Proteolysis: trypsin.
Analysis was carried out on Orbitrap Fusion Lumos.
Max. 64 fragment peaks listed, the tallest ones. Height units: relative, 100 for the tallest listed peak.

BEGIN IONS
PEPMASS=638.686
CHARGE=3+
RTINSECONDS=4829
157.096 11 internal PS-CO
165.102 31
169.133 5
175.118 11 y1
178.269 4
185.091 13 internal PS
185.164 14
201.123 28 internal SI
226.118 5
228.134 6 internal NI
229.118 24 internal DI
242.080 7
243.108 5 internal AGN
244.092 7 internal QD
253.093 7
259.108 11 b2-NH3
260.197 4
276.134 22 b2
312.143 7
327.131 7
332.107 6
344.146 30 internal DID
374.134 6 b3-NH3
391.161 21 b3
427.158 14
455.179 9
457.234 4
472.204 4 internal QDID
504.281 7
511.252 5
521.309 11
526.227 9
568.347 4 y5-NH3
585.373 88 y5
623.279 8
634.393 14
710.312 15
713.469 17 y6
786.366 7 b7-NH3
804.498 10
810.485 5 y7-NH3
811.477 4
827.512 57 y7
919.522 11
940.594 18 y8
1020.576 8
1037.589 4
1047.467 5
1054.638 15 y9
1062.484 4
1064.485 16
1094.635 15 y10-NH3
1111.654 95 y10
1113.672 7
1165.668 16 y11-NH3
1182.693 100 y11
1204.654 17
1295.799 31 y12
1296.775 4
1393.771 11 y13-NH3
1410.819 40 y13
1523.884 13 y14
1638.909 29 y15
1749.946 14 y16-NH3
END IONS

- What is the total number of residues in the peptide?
  It contains 17 residues.

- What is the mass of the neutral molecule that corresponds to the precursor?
  1913.036 Da, where the mass equals 3 times (m/z − 1.00728).

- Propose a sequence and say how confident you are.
  FQDIDLAGNINKPSILR (prob. 99%)

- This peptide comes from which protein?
  ABC transporter domain-containing protein (g.37359, A0A1B6GZC0, Cuerna arida), residues 863 to 879.